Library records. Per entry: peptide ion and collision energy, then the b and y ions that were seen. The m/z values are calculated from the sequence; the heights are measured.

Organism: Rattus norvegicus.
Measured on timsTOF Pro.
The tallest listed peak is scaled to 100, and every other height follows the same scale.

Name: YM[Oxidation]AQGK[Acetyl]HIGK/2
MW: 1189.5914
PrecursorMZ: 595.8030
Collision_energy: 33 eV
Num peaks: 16
204.134 29 y2
311.106 33 b2
317.218 20 y3
382.143 30 b3
454.277 51 y4
510.202 23 b4
567.223 24 b5
624.383 21 y5
681.404 100 y6
737.329 43 b6
809.463 32 y7
874.388 45 b7
880.500 70 y8
987.472 13 b8
1027.535 36 y9
1044.493 7 b9

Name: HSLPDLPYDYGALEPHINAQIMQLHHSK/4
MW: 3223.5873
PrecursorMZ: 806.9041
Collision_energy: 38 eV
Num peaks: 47
234.145 18 y2
332.177 3 b6++
338.182 15 b3
371.204 17 y3
380.703 37 b7++
435.235 9 b4
440.727 20 y7++
462.235 9 b8++
508.263 13 y4
519.748 13 b9++
550.262 20 b5
596.816 10 y10++
601.280 15 b10++
621.347 9 y5
629.791 22 b11++
663.346 100 b6
665.309 33 b12++
710.380 20 y12++
749.405 11 y6
760.399 11 b7
778.909 12 y13++
786.372 14 b14++
827.436 24 y14++
880.446 22 y7
891.957 17 y15++
923.462 12 b8
948.499 24 y16++
959.970 7 b17++
984.018 8 y17++
993.530 8 y8
1012.528 18 y18++
1038.489 16 b9
1052.510 9 b19++
1094.060 21 y19++
1116.540 16 b20++
1121.588 12 y9
1151.573 17 y20++
1173.082 17 b21++
1192.625 2 y10
1201.552 8 b10
1233.105 13 y21++
1258.574 4 b11
1281.632 10 y22++
1306.668 6 y11
1329.611 2 b12
1359.173 2 b24++
1442.695 8 b13

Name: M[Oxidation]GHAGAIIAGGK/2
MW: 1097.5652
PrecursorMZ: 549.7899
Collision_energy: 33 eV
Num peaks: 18
261.156 19 y3
332.193 22 y4
342.123 30 b3
413.160 37 b4
445.277 19 y5
470.182 20 b5
541.219 44 b6
558.361 32 y6
629.398 32 y7
654.303 37 b7
686.420 100 y8
757.457 30 y9
767.387 17 b8
838.424 16 b9
894.516 27 y10
895.445 23 b10
951.537 16 y11
952.467 13 b11

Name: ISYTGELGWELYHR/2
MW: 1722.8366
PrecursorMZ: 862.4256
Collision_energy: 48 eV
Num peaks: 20
312.178 69 y2
364.187 27 b3
465.234 44 b4
475.241 13 y3
522.256 43 b5
588.325 51 y4
651.298 52 b6
717.368 77 y5
764.383 20 b7
821.404 37 b8
903.447 77 y6
960.469 100 y7
1007.483 32 b9
1073.553 35 y8
1136.526 7 b10
1202.595 50 y9
1249.610 13 b11
1259.617 21 y10
1360.664 27 y11
1523.728 42 y12

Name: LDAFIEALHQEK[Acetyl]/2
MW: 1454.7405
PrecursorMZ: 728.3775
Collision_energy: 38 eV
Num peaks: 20
229.118 27 b2
300.155 100 b3
318.166 33 y2
446.225 35 y3
447.224 44 b4
560.308 73 b5
583.283 78 y4
689.350 21 b6
696.367 79 y5
760.388 22 b7
767.405 40 y6
873.472 14 b8
896.447 37 y7
1009.531 66 y8
1010.531 16 b9
1138.589 33 b10
1156.600 24 y9
1227.637 30 y10
1267.632 25 b11
1342.664 11 y11

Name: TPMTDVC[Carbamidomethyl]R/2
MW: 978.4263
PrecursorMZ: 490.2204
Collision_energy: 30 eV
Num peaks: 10
199.108 31 b2
330.148 11 b3
335.150 17 y2
431.196 24 b4
434.218 30 y3
546.223 9 b5
549.245 14 y4
650.293 100 y5
781.333 34 y6
878.386 33 y7

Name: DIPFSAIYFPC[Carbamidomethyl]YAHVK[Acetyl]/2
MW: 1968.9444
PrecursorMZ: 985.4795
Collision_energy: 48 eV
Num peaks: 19
288.192 97 y2
326.171 9 b3
425.251 67 y3
473.239 52 b4
496.288 100 y4
560.271 41 b5
631.309 65 b6
659.351 52 y5
744.393 52 b7
819.382 62 y6
907.456 47 b8
916.435 96 y7
1054.524 17 b9
1063.503 89 y8
1226.566 40 y9
1311.608 33 b11
1339.650 25 y10
1410.688 75 y11
1497.719 28 y12